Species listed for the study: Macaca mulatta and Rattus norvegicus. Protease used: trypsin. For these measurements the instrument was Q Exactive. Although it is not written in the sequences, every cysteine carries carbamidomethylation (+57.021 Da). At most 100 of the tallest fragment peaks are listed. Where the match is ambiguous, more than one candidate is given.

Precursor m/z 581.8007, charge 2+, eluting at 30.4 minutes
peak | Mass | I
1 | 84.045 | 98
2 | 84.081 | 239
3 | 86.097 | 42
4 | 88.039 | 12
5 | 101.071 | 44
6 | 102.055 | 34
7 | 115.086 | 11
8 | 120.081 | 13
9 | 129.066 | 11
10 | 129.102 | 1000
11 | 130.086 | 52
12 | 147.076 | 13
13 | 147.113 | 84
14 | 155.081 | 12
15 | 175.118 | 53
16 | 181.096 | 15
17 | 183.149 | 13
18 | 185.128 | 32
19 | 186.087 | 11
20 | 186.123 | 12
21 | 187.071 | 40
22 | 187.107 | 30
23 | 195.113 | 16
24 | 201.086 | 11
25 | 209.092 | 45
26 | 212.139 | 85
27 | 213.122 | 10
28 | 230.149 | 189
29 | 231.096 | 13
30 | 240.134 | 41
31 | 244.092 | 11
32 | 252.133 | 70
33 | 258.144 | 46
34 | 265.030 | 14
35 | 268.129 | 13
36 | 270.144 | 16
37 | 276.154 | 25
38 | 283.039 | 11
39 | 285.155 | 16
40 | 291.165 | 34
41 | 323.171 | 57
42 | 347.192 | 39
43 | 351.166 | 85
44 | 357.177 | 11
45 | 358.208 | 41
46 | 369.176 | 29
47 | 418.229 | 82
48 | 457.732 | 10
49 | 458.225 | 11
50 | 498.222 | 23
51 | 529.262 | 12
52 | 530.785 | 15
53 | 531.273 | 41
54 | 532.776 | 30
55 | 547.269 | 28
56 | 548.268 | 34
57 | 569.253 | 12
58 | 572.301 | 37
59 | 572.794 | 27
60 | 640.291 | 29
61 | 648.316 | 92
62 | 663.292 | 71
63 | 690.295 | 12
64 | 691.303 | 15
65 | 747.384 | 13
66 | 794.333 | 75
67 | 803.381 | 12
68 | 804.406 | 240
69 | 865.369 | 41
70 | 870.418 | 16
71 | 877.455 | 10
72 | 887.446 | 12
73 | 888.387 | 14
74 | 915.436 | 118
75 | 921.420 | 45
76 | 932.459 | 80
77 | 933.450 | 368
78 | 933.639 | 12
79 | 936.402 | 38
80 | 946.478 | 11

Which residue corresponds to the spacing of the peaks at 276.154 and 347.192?
Gap 71.038: alanine (A), residue mass 71.037.

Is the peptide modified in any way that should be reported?
Modified: yes (deamidation on Q3).

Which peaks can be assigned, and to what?
| m/z | ion |
|---|---|
| 147.11 | y1 +K |
| 276.15 | y2 +E |
| 347.19 | y3 +A |
| 418.23 | y4 +A |
| 547.27 | y5 +E |
| 648.32 | y6 +T |
| 747.38 | y7 +V |
| 804.41 | y8 +G |
| 933.45 | y9 +Q[+0.9840] |
| 531.27 | y10++ +K |
| 230.15 | b2 +TK |
| 258.14 | b5++ +Q[+0.9840]GV |
| 887.45 | b9 |
| 129.10 | y1-H2O |
| 130.09 | y1-NH3 |
| 529.26 | y5-H2O |
| 915.44 | y9-H2O |
| 458.23 | y9-H2O++ |
| 212.14 | b2-H2O |
| 213.12 | b2-NH3 |
| 870.42 | b9-NH3 |
| 572.79 | p-H2O++ |
| 84.05 | E-H2O immonium |
| 84.08 | K-NH3 immonium |
| 102.06 | E immonium |

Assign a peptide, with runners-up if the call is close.
TKQ[+0.9840]GVTEAAEK, probability 0.98